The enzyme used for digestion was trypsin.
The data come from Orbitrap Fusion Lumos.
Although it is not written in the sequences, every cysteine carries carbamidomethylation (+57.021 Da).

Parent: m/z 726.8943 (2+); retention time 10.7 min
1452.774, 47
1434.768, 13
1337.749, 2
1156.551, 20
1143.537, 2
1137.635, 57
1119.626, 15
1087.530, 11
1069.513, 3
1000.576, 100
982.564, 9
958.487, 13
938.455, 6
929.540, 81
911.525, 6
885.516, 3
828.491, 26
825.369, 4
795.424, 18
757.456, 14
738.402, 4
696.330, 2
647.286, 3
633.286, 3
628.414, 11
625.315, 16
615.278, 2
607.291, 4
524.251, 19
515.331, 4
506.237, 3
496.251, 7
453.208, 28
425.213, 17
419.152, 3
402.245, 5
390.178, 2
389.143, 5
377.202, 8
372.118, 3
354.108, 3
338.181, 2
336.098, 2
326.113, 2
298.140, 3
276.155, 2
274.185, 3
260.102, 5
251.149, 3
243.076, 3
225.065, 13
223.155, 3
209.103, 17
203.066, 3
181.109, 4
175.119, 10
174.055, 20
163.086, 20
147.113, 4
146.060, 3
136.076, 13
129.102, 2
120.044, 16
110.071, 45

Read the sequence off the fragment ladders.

Precursor m/z 726.8943, charge 2+, neutral mass 1451.774 Da.

y series from the C-terminal end, starting value H2O + H+ (19.018):
y1 175.119: +156.101 = R
y2 274.185: +99.066 = V
y3 402.245: +128.060 = Q
y4 515.331: +113.086 = L/I
y5 628.414: +113.083 = L/I
y6 757.456: +129.042 = E
y7 828.491: +71.035 = A
y8 929.540: +101.049 = T
y9 1000.576: +71.036 = A
y10 1137.635: +137.059 = H
y12 1337.749: +200.114 = perhaps L/I + S, or T + V (order unknown)
From the last y ion up to MH+: 115.03 = D

From a start of one proton (1.007), the b ions read from the N-terminal end:
b2 203.066: +202.059 = perhaps A + M, or D + S (order unknown)
b4 453.208: +250.142 = perhaps H + L/I (order unknown)
b? 696.330: +243.122 = perhaps D + K, or R + S (order unknown)
b? 825.369: +129.039 = E
b? 938.455: +113.086 = L/I

From b 203.066, y 1337.749 and the neutral mass: 87.03 = S
From b 203.066, y 1137.635 and the neutral mass: 113.09 = L/I

Match = DSLHATAELLQVR, mass (calc.) = 1451.773 Da. Telling L from I takes more than these masses.

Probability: 0.99
Peak assignments: 110.071 imm. H, 175.119 y(1), 181.109 HA-CO internal, 203.066 b(2), 209.103 HA internal, 223.155 LH-CO internal, 251.149 LH internal, 274.185 y(2), 298.140 b(3)-H2O, 338.181 SLH internal, 402.245 y(3), 425.213 a(4), 453.208 b(4), 506.237 b(5)-H2O, 515.331 y(4), 628.414 y(5), 696.330 b(7), 757.456 y(6), 825.369 b(8), 828.491 y(7), 911.525 y(8)-H2O, 929.540 y(8), 938.455 b(9), 982.564 y(9)-H2O, 1000.576 y(9), 1119.626 y(10)-H2O, 1137.635 y(10), 1337.749 y(12), 1452.774 parent